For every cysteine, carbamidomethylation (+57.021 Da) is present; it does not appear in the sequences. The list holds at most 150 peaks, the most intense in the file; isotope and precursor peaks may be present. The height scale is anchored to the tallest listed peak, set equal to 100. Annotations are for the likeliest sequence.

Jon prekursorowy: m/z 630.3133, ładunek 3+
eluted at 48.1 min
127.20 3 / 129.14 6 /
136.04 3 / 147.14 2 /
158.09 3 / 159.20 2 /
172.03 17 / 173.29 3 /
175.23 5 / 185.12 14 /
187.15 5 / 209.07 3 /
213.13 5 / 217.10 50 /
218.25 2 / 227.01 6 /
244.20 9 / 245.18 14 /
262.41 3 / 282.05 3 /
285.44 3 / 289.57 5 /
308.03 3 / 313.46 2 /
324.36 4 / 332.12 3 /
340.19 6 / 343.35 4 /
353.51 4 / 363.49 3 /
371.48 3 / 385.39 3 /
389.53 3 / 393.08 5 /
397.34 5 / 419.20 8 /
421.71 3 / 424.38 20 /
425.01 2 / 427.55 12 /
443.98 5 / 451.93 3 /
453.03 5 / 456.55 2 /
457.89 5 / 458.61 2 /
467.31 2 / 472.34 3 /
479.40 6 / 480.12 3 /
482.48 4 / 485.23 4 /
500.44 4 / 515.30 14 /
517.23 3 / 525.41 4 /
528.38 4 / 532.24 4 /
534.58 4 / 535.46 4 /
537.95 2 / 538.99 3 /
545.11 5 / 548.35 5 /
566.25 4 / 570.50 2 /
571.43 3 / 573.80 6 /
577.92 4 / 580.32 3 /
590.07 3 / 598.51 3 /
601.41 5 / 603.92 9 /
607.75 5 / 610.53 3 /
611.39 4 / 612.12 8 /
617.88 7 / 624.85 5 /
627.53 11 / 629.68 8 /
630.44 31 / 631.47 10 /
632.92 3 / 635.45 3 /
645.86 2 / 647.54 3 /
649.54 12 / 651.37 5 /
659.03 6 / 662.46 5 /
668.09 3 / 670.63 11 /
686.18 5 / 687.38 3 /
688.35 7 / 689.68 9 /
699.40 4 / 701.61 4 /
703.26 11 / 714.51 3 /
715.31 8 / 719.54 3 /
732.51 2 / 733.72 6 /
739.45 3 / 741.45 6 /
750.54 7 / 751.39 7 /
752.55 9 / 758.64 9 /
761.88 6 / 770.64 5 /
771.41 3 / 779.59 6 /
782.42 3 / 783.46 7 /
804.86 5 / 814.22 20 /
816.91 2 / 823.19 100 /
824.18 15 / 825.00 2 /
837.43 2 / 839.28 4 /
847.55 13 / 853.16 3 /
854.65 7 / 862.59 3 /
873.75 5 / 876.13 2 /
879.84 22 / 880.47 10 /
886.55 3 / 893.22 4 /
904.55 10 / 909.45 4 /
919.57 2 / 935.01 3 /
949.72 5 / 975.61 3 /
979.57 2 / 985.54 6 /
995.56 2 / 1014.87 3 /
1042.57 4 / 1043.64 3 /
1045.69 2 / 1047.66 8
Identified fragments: y1 +R at 175.23 | y4 +ELM at 548.35 | y5 +T at 649.54 | y6 +T at 750.54 | y7 +P at 847.55 | y7++ at 424.38 | y8 +G at 904.55 | y9 +A at 975.61 | y13++ at 715.31 | y15++ +SE at 823.19 | y16++ +L at 879.84 | b2 +ML at 245.18 | b6 at 688.35 | b9 +PEA at 985.54 | b10 +G at 1042.57 | y15-H2O++ at 814.22 | b12-H2O++ at 612.12 | a2 at 217.10 | b10 iso1 at 1043.64
Match: MLSERAPEAGPTTELMR (0.99)
Modifications: none | Formula: C78H133N23O27S2 | Calculated mass: 1887.9183 Da | Precursor error: -0.1 ppm | Explained intensity: 33% | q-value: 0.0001 | Protein match: SAM-dependent methyltransferase (BK022_17430, A0A1S1P4Z0) | Taxon: Methylorubrum extorquens | Neutral mass: 1887.918 Da | Order taken from the database: S3-E4, R5-A6, P7-E8, E14-M16

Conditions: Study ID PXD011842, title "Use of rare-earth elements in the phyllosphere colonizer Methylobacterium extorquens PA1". The material is from Methylorubrum extorquens PA1. Conditions of this sample: strain: PA1; material: bacterial cells. The proteins underwent trypsin digestion. Spectra from Orbitrap Fusion, fragmentation method HCD. Fragment tolerance: 0.5 m/z.